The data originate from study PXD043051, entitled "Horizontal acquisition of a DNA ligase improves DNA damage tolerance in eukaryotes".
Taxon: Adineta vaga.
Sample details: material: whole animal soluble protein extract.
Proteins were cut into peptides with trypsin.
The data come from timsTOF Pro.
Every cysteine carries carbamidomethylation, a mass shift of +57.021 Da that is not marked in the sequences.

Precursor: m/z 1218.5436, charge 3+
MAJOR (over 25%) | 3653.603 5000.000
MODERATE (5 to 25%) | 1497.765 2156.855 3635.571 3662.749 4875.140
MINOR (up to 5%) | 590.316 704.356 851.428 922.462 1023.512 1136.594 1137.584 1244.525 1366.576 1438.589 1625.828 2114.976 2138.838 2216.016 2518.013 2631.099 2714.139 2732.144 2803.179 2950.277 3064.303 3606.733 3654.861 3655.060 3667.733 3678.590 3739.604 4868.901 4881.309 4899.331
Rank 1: AEHVDDYLCTAFKM(+15.99)NENQATYITAFNPSATSK
P(correct): 55%
Identified fragments: 590.316 y6, 704.356 y7, 851.428 y8, 922.462 y9, 1023.512 y10, 1136.594 y11, 2518.013 b21, 2631.099 b22, 2732.144 b23, 1366.576 b23 2+, 2803.179 b24, 2950.277 b25, 3064.303 b26, 2714.139 b23-H2O